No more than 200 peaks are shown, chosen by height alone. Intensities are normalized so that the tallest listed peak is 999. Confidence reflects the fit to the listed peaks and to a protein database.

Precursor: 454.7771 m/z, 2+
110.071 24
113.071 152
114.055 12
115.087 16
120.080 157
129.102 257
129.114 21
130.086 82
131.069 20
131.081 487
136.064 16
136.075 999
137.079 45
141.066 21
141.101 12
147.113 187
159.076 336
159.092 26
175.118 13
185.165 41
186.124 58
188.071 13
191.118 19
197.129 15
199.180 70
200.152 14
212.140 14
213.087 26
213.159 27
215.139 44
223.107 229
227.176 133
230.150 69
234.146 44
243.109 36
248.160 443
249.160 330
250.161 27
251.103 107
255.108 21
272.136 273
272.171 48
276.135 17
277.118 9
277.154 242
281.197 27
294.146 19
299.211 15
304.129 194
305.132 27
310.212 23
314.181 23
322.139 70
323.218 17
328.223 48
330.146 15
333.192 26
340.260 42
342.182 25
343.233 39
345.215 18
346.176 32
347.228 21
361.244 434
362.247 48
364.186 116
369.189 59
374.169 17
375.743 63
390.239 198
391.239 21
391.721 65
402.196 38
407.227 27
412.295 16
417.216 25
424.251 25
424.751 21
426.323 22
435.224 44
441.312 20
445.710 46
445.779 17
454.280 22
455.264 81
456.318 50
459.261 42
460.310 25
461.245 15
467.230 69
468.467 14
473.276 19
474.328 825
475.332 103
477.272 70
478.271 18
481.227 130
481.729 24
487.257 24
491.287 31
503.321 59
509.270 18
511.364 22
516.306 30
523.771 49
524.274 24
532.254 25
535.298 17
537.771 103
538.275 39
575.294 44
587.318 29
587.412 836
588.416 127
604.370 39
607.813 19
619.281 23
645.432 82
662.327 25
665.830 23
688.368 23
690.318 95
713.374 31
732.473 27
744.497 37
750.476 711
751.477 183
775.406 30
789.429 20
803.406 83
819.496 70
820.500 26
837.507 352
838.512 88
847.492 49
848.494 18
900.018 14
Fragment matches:
- 147.113: y1+
- 248.160: y2+
- 361.244: y3+
- 474.328: y4+
- 587.412: y5+
- 750.476: y6+
- 375.743: y6++
- 837.507: y7+
- 159.076: b2+
- 322.139: b3+
- 435.224: b4+
- 129.102: y1-H2O+
- 130.086: y1-NH3+
- 230.150: y2-H2O+
- 343.233: y3-H2O+
- 456.318: y4-H2O+
- 819.496: y7-H2O+
- 141.066: b2-H2O+
- 304.129: b3-H2O+
- 417.216: b4-H2O+
- 131.081: a2+
- 294.146: a3+
- 407.227: a4+
- 197.129: internal LT-H2O
- 199.180: internal II-CO
- 215.139: internal LT
- 223.107: internal SY-CO
- 227.176: internal II
- 249.160: internal YI-CO
- 251.103: internal SY
- 277.154: internal YI
- 310.212: internal ILT-H2O
- 328.223: internal ILT
- 340.260: internal IIL
- 346.176: internal SYI-H2O
- 364.186: internal SYI
- 390.239: internal YII
- 477.272: internal SYII
- 503.321: internal YIIL
- 136.075: imm(Y)
- 137.079: imm(Y) isotope
- 250.161: internal YI-CO isotope
- 305.132: b3-H2O+ isotope
- 362.247: y3+ isotope
- 391.239: internal YII isotope
- 475.332: y4+ isotope
- 478.271: internal SYII isotope
- 588.416: y5+ isotope
- 751.477: y6+ isotope
- 820.500: y7-H2O+ isotope
- 838.512: y7+ isotope
Interpretation: ASYIILTK, probability 99%
Mods: none
Chemical formula: C43H73N9O12
Calculated monoisotopic mass: 907.5379 Da
Precursor error: +2.0 ppm
Backbone bonds with an ion: 7 of 7
Protein: Tetraacyldisaccharide 4'-kinase (lpxK, B2UPD5)
Measured neutral mass: 907.540 Da
Probable second peptide in the scan: RDPRYDSALVGKLISK (4+), giving y2+ 234.146, b2+ 272.136, y3+ 347.228, b3+ 369.189, y4+ 460.310, y6+ 645.432, y7+ 744.497

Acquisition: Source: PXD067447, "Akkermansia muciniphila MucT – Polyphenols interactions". The analysed material came from Akkermansia muciniphila ATCC BAA-835. Sample conditions: strain: MucT (ATCC BAA-835); material: cells; medium: basal medium; treatment: vehicle control; time: 21 h. The protease used was trypsin. Note that the data were acquired on Orbitrap Exploris 480 with HCD fragmentation.